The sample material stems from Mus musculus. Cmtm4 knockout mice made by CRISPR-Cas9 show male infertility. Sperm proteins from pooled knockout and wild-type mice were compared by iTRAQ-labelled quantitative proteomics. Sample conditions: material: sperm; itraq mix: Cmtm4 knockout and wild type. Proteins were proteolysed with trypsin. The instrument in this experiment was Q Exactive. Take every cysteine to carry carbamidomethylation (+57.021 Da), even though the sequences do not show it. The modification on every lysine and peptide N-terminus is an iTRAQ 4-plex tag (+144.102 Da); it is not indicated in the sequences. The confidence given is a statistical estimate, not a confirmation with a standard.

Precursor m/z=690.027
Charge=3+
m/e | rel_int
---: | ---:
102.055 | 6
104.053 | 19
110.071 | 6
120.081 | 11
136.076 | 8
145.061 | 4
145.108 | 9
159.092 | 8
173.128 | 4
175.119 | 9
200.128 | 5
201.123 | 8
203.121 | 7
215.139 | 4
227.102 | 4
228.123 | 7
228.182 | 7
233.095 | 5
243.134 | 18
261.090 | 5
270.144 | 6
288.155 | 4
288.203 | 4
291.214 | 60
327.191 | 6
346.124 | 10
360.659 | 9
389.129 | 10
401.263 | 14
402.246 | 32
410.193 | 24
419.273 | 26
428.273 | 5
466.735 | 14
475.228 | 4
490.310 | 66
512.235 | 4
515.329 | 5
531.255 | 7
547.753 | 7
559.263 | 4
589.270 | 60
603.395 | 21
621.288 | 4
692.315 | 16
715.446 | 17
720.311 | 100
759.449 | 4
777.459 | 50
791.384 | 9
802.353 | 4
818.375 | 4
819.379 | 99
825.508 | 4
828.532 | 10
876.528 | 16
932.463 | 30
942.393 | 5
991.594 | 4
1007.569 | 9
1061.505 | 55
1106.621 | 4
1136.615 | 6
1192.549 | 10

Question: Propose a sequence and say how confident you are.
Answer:
1. DGTGNMVIEMVSSLAQK [confident]

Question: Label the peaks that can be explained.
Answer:
102.055 imm(E)
104.053 imm(M)
145.108 cleaved tag
173.128 internal SL-CO
201.123 internal SL
215.139 internal IE-CO
233.095 internal EM-CO
243.134 internal IE
261.090 internal EM
270.144 internal SSL-H2O
288.155 internal SSL
291.214 y1
401.263 y2-H2O
402.246 y2-NH3
419.273 y2
475.228 b4
490.310 y3
589.270 b5
603.395 y4
692.315 a6
720.311 b6
759.449 y6-H2O
777.459 y6
791.384 a7
802.353 b7-NH3
819.379 b7
876.528 y7
932.463 b8
1007.569 y8
1061.505 b9
1136.615 y9
1192.549 b10

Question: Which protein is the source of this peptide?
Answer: Fibrous sheath-interacting protein 2 (Fsip2, A2ARZ3), residues 5386 to 5402.

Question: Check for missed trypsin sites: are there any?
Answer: Zero missed sites.

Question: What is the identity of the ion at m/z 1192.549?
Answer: Assignment for m/z 1192.549: b10, i.e. the first 10 residues (DGTGNMVIEM), charge 1+.

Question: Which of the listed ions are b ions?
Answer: b4, b5, b6, b7, b8, b9 and b10.